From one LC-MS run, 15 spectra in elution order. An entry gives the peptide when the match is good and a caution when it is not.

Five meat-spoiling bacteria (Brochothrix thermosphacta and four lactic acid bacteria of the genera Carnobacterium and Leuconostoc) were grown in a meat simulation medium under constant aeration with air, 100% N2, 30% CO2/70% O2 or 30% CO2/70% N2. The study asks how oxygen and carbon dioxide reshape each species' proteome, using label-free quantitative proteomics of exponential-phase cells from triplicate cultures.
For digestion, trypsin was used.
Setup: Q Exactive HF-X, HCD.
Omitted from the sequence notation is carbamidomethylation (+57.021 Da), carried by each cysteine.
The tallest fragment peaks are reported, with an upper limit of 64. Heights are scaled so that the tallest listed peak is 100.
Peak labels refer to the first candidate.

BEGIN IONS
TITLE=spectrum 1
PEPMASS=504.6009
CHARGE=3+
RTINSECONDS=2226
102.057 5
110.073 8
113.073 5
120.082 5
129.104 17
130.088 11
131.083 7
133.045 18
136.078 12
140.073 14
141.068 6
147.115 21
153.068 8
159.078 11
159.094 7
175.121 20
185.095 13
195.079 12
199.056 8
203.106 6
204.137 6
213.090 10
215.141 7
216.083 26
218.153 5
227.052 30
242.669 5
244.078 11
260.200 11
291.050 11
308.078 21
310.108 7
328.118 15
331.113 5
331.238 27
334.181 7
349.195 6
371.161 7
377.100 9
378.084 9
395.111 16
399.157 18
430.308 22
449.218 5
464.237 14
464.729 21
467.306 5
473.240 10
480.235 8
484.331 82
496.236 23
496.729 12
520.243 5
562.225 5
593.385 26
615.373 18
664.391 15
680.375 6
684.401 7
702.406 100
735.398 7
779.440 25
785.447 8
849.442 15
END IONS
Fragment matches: no ion series assigned
Interpretation: unidentified

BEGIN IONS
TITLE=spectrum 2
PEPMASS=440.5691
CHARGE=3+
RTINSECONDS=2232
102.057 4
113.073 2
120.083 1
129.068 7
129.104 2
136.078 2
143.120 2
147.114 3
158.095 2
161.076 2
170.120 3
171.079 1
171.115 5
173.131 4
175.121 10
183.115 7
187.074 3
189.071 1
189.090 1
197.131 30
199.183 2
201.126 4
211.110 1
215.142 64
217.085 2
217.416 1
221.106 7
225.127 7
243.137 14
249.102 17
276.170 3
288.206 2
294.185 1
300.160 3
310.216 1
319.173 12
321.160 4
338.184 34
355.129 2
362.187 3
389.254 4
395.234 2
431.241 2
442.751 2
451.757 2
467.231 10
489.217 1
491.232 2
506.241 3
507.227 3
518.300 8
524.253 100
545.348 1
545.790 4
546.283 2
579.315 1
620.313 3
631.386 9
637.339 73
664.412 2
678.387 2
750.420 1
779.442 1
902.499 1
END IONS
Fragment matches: y1+ +R = 175.121; y2+ +I = 288.206; y4+ +KE = 545.348; y7+ +EEV = 902.499; y7++ = 451.757; y9++ +GM = 545.790; y1-NH3+ = 158.095; y7-H2O++ = 442.751; b2-H2O+ = 211.110; a1+ = 102.057; a2+ = 201.126
Interpretation: EVGMEEVKEIR as its M+1 isotope
Assignment confidence: fair

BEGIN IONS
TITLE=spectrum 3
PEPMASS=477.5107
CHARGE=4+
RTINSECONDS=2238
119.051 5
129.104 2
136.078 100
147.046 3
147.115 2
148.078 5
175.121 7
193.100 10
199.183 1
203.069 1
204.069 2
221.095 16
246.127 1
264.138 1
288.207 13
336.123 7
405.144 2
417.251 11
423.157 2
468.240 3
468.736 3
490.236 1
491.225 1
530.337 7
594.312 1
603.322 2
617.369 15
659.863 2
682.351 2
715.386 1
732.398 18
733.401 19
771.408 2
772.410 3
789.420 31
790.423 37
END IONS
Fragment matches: no ion series assigned
Interpretation: unknown

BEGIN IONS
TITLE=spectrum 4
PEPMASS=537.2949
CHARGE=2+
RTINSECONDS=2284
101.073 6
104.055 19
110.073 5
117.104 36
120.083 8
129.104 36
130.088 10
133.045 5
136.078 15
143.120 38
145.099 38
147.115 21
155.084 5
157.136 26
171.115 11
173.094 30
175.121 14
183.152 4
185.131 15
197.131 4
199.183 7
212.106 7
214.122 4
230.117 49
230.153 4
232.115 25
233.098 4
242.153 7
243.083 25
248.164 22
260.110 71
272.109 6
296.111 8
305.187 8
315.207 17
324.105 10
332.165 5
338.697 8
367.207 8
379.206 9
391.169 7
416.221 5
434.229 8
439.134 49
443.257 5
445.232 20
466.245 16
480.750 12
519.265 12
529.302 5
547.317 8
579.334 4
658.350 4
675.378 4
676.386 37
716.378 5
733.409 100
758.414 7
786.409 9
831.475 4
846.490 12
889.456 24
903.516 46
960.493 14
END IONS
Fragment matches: y1+ +K = 147.115; y2+ +T = 248.164; y3+ +G = 305.187; y4+ +E = 434.229; y5+ +I = 547.317; y6+ +Q = 675.378; y7+ +T[Dehydrated] = 758.414; y8+ +M = 889.456; y8++ = 445.232; y9+ +A = 960.493; y9++ = 480.750; b2+ +LA = 185.131; y1-H2O+ = 129.104; y1-NH3+ = 130.088; y2-H2O+ = 230.153; y4-H2O+ = 416.221; y5-H2O+ = 529.302; y6-NH3+ = 658.350; a2+ = 157.136; Q immonium = 101.073; M immonium = 104.055
Interpretation: LAMT[Dehydrated]QIEGTK
Assignment confidence: good
Mods: dehydration on T4; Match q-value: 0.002; Protein's organism: Carnobacterium divergens

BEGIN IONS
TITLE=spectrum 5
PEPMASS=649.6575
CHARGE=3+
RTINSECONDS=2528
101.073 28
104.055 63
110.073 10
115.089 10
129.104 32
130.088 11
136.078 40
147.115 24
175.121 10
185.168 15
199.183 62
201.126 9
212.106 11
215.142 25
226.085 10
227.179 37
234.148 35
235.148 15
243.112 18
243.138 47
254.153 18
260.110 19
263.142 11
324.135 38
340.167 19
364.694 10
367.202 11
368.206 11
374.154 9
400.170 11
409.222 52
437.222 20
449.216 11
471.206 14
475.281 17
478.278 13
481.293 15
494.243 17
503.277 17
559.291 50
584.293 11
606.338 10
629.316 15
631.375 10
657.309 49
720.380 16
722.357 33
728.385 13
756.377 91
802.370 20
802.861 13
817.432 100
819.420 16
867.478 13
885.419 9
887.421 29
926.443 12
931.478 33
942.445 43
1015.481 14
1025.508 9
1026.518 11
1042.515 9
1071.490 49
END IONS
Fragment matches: y1+ +K = 147.115; y2+ +S = 234.148; y4+ +MI = 478.278; y5+ +Q = 606.338; y6+ +N = 720.380; y7+ +P = 817.432; y7++ = 409.222; y8+ +N = 931.478; b3+ +ADH = 324.135; b4+ +I = 437.222; b5+ +G = 494.243; b6+ +Y = 657.309; b7+ +V = 756.377; b8+ +M = 887.421; b9+ +Q = 1015.481; y1-H2O+ = 129.104; y1-NH3+ = 130.088; y9-NH3+ = 1042.515; a6+ = 629.316; a7+ = 728.385; internal IS = 201.126; internal NP = 212.106; internal YV-CO = 235.148; internal QN = 243.112; internal MQ = 260.110; internal YV = 263.142; internal QNP = 340.167; internal MQN = 374.154; internal MQNP = 471.206; internal PNQMI = 584.293; Q immonium = 101.073; M immonium = 104.055; H immonium = 110.073; Y immonium = 136.078
Interpretation: ADHIGYVMQNPNQMISK as its M+1 isotope
Assignment confidence: firm
Mods: none; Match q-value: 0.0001

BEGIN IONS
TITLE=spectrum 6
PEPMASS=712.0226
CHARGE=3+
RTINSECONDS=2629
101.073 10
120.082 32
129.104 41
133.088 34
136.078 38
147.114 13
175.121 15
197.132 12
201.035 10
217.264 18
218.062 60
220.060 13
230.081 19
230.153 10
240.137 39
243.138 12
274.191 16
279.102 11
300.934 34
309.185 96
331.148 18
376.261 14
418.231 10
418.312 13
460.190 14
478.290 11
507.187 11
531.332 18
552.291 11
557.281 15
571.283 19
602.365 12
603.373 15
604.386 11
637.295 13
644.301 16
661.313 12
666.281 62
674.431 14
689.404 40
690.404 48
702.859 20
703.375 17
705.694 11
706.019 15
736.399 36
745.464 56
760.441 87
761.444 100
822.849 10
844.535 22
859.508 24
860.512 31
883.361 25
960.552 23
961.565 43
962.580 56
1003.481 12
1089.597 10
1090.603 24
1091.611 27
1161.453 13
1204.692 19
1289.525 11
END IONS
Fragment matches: y1+ +K = 147.114; y3+ +TK = 376.261; y6+ +NAI = 674.431; y7+ +A = 745.464; y8+ +V = 844.535; b5+ = 637.295; b7+ +MD = 883.361; b9+ +YD = 1161.453; b10+ +Q = 1289.525; b14++ = 822.849; y1-H2O+ = 129.104; y9-NH3++ = 478.290; b2-H2O+ = 240.137; a2+ = 230.153; prec-NH3+++ = 706.019; Q immonium = 101.073; Y immonium = 136.078
Interpretation: KESYEMDYDQVANAITKK as its M+1 isotope
Assignment confidence: firm
Mods: none; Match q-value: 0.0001; Protein's organism: Carnobacterium divergens

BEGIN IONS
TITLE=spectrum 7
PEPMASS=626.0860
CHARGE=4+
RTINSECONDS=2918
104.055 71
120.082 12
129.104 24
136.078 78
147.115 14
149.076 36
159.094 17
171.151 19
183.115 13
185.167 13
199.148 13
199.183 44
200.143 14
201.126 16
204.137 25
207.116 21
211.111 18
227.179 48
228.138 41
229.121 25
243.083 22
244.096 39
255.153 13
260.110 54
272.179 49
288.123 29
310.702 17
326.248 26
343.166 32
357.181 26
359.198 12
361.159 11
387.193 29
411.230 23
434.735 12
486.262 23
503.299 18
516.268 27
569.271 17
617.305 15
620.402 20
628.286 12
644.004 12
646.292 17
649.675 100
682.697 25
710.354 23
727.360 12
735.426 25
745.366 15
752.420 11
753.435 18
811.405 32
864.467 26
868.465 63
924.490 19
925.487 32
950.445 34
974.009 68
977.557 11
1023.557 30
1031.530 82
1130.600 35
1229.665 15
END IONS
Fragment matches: y5+ = 620.402; y5++ = 310.702; y6+ +N[Deamidated] = 735.426; y7+ +E = 864.467; y8+ +L = 977.557; y16++ = 925.487; y17++ +P = 974.009; y17+++ = 649.675; y18+++ +V = 682.697; b2+ +IN = 228.138; b3+ +E = 357.181; b2-NH3+ = 211.111; a2+ = 200.143; internal NEV = 343.166; F immonium = 120.082
Interpretation: INEVVPSDEADKNILEN[Deamidated]GKIFR
Assignment confidence: good
Mods: deamidation on N17; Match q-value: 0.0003

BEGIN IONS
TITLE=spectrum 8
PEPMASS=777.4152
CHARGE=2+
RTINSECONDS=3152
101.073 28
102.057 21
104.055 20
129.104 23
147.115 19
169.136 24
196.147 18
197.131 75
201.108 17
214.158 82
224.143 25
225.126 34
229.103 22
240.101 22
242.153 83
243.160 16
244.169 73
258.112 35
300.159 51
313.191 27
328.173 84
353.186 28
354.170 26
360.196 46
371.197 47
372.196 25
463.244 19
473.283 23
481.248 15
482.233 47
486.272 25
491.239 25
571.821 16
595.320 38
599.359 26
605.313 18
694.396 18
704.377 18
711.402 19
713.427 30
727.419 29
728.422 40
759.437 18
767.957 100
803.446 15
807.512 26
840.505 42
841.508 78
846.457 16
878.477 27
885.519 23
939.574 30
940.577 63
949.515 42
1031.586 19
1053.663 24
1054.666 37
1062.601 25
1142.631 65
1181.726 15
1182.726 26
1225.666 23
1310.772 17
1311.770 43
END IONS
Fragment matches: y1+ +K = 147.115; y8+ = 878.477; y9+ +A = 949.515; y10+ +L = 1062.601; y11+ +Y = 1225.666; y13++ +PV = 711.402; b2+ +MP = 229.103; b3+ +V = 328.173; b4+ +Y = 491.239; y1-H2O+ = 129.104; y7-CH4SO+ = 713.427; y9-CH4SO+ = 885.519; a2+ = 201.108; a4+ = 463.244; M immonium = 104.055
Interpretation: MPVYLATPLTTM[Oxidation]AK as its M+1 isotope
Assignment confidence: good
Mods: oxidation on M12; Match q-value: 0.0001; Protein's organism: Carnobacterium divergens

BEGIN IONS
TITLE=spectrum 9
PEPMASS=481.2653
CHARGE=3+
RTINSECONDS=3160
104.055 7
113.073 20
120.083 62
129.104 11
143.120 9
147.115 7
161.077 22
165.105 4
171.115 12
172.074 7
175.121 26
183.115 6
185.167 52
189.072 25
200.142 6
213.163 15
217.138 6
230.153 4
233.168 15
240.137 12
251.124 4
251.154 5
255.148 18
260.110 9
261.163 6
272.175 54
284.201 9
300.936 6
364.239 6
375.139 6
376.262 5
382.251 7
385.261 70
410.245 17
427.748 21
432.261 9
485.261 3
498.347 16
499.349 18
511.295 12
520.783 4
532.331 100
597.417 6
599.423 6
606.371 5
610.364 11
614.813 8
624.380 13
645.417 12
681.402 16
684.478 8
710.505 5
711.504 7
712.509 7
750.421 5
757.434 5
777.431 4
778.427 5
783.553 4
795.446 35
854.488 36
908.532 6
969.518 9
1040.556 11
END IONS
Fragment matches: y1+ +K = 147.115; y3+ +TK = 376.262; y5+ +SF = 610.364; y6+ +F = 757.434; y7+ +P = 854.488; y7++ = 427.748; y8+ +D = 969.518; y8++ = 485.261; y9+ +A = 1040.556; y9++ = 520.783; y11++ +GM = 614.813; b2+ +VL = 213.163; y1-H2O+ = 129.104; a2+ = 185.167; internal GMA = 260.110; internal GMAD = 375.139; M immonium = 104.055; F immonium = 120.083
Interpretation: VLGMADPFSFTKK as its M+1 isotope
Assignment confidence: firm
Mods: none; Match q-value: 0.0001

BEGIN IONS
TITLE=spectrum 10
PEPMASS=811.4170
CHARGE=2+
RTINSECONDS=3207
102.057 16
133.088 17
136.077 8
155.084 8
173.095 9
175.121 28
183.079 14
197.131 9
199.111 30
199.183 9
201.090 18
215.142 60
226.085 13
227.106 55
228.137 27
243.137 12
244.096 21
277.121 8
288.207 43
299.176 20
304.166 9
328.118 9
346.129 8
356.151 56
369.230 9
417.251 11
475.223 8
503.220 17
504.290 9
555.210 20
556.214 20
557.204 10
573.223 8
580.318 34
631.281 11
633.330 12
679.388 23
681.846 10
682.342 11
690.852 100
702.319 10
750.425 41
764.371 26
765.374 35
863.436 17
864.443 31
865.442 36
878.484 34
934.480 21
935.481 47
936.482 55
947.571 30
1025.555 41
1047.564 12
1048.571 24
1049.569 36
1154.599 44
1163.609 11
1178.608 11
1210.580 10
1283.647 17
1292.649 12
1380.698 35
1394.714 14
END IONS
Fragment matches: y9+ = 1047.564; b3+ +EDT = 346.129; b3-H2O+ = 328.118; a1+ = 102.057; Y immonium = 136.077; y9+ 13C = 1048.571
Interpretation: EDTIDYSVGLMLHK as its M+1 isotope
Assignment confidence: speculative

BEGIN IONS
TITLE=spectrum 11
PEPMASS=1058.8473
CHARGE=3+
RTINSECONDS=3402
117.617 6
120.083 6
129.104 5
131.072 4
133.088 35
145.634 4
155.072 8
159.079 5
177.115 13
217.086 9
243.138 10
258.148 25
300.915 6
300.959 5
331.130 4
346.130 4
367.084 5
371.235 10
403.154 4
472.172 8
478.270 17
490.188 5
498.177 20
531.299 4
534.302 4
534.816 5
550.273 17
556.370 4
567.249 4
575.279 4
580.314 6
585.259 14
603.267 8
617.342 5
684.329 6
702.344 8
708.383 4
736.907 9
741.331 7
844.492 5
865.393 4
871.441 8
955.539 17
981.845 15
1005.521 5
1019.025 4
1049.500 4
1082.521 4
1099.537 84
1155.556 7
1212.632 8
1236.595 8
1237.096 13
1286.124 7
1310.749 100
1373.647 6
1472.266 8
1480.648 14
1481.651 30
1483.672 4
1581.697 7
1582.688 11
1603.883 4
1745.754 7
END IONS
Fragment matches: y5+ = 580.314; y6+ +Q = 708.383; y7+ +Y = 871.441; y9+ +PM = 1099.537; y9++ = 550.273; y10+ +I = 1212.632; y21++ = 1236.595; y22++ +V = 1286.124; b2+ +TD = 217.086; b3+ +E = 346.130; b4+ +G = 403.154; b5+ +S = 490.188; b6+ +I = 603.267; b7+ +V = 702.344; b8+ +Y = 865.393; y1-H2O+ = 129.104; y9-NH3+ = 1082.521; b5-H2O+ = 472.172; b6-H2O+ = 585.259; b7-H2O+ = 684.329; internal GSI = 258.148; internal DQS = 331.130; F immonium = 120.083; y21++ 13C = 1237.096
Interpretation: TDEGSIVYTGDFKFDQSAIPMYQTNFAK as its M+1 isotope
Assignment confidence: good
Mods: none; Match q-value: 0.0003; Protein's organism: Carnobacterium divergens

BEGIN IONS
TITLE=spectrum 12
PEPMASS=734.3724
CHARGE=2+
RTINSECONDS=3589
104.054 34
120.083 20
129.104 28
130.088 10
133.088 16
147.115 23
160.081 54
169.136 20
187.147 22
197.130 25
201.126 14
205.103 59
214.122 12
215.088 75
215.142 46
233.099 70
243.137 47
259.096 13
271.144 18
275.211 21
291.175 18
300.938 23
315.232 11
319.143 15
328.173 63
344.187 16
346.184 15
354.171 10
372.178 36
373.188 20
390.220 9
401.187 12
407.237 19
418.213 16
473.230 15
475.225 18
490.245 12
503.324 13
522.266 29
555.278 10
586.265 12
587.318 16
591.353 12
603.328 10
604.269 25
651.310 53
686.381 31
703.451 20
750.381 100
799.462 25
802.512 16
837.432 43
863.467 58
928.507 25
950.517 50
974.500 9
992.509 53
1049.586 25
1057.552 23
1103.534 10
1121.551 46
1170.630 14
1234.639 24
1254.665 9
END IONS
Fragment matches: y1+ +K = 147.115; y3+ +M[Oxidation]I = 407.237; y4+ +D = 522.266; y5+ +E = 651.310; y6+ +V = 750.381; y7+ +I = 863.467; y8+ +E = 992.509; y9+ +E = 1121.551; y10+ +L = 1234.639; b2+ +MT = 233.099; b3+ +L = 346.184; b4+ +E = 475.225; b5+ +E = 604.269; y1-H2O+ = 129.104; y1-NH3+ = 130.088; y6-CH4SO+ = 686.381; y7-CH4SO+ = 799.462; y8-CH4SO+ = 928.507; y8-H2O+ = 974.500; y9-CH4SO+ = 1057.552; y9-H2O+ = 1103.534; b2-H2O+ = 215.088; b3-H2O+ = 328.173; b5-H2O+ = 586.265; a2+ = 205.103; internal TL-CO = 187.147; internal TL-H2O = 197.130; internal TL = 215.142; internal LE = 243.137; internal EE = 259.096; internal TLE = 344.187; internal LEE-H2O = 354.171; internal LEE = 372.178; internal TLEE = 473.230; M immonium = 104.054
Interpretation: MTLEEIVEDM[Oxidation]IK as its M+1 isotope
Assignment confidence: firm
Mods: oxidation on M10; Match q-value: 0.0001; Protein's organism: Carnobacterium divergens

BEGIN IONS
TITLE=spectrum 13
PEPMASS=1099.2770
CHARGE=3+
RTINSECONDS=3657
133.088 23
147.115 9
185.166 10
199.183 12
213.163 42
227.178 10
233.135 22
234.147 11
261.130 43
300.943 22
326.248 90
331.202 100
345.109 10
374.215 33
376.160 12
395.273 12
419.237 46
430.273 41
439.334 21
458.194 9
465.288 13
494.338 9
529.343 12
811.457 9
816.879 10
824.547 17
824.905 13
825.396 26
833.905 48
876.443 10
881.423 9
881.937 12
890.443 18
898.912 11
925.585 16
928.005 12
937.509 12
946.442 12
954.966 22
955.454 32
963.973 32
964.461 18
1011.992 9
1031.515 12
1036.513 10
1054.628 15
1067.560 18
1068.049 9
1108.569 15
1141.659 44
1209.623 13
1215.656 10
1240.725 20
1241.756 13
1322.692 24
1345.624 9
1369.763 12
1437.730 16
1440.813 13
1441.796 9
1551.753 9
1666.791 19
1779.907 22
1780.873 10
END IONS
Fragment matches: y1+ +K = 147.115; y2+ +S = 234.147; y3+ +P = 331.202; y4+ +V = 430.273; y5+ +V = 529.343; y9+ = 925.585; y10+ +E = 1054.628; y11+ +S = 1141.659; y12+ +V = 1240.725; y13+ +E = 1369.763; y14+ +A = 1440.813; y25++ = 1322.692; b2+ +VI = 213.163; b3+ +I = 326.248; b4+ +L = 439.334; b17++ = 928.005; y16-H2O++ = 811.457; a2+ = 185.166; internal PVVV = 395.273; internal PVVVV = 494.338
Interpretation: VIILPN[Deamidated]NKNIFMAADQAAEVSETPVVVVPSK as its M+1 isotope
Assignment confidence: speculative
Other candidates: VIILPNNKN[Deamidated]IFMAADQAAEVSETPVVVVPSK as its M+1 isotope, speculative; VIILPNN[Deamidated]KNIFMAADQAAEVSETPVVVVPSK as its M+1 isotope, speculative; VIILPNNKNIFMAADQ[Deamidated]AAEVSETPVVVVPSK as its M+1 isotope, speculative

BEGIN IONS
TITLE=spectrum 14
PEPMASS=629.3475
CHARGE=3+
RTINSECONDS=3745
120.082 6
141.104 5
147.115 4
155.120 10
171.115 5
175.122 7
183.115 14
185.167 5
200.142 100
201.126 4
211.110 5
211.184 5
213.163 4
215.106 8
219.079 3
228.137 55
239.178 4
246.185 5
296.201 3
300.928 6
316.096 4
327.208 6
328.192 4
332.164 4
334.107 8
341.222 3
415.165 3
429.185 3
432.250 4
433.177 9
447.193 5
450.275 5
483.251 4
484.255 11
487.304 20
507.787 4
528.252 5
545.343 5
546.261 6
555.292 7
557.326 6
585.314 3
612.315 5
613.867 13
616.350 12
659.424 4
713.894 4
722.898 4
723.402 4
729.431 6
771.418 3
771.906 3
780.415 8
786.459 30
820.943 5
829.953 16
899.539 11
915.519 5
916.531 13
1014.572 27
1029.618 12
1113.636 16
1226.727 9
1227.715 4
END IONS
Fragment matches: y1+ +R = 175.122; y4+ +PSK = 487.304; y5+ +E = 616.350; y6+ +I = 729.431; y7+ +G = 786.459; y8+ +L = 899.539; y8++ = 450.275; y9+ +D = 1014.572; y9++ = 507.787; y10+ +V = 1113.636; y10++ = 557.326; y11+ +L = 1226.727; y11++ = 613.867; y12++ +W[Dioxidation] = 722.898; y13++ +D = 780.415; y14++ +V = 829.953; b2+ +NI = 228.137; b3+ +V = 327.208; y12-H2O++ = 713.894; y13-H2O++ = 771.418; y13-NH3++ = 771.906; y14-H2O++ = 820.943; b2-NH3+ = 211.110; a2+ = 200.142; internal LG = 171.115; internal IV-CO = 185.167; internal IV = 213.163; internal VD = 215.106; internal IVD = 328.192; internal W[Dioxidation]L = 332.164; internal DW[Dioxidation] = 334.107; internal VDW[Dioxidation] = 433.177; internal DW[Dioxidation]L = 447.193; internal IVDW[Dioxidation] = 546.261; y12++ 13C = 723.402
Interpretation: NIVDW[Dioxidation]LVDLGIEPSKR
Assignment confidence: good
Mods: dioxidation on W5; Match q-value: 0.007; Protein's organism: Carnobacterium divergens

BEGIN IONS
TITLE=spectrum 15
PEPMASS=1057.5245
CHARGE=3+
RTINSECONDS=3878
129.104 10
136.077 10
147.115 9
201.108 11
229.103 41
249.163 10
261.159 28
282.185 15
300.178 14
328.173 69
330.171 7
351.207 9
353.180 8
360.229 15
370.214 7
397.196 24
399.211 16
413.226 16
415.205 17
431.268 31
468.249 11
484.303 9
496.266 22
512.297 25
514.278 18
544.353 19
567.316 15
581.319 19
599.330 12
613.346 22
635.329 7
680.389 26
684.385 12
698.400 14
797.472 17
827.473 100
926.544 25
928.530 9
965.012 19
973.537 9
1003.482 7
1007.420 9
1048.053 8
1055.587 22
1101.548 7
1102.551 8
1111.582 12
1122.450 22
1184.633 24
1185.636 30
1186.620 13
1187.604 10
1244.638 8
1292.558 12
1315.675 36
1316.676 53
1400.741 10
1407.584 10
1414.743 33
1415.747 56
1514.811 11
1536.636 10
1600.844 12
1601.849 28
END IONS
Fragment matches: y1+ +K = 147.115; y3+ +GF = 351.207; y8+ = 1007.420; y9+ +D = 1122.450; y11+ +GL = 1292.558; y12+ +D = 1407.584; y13+ +E = 1536.636; b9+ = 1111.582; y1-H2O+ = 129.104; a2+ = 249.163; Y immonium = 136.077
Interpretation: LYEDLVSKYPIISIEDGLDEN[Ammonia-loss]DWEGFK
Assignment confidence: speculative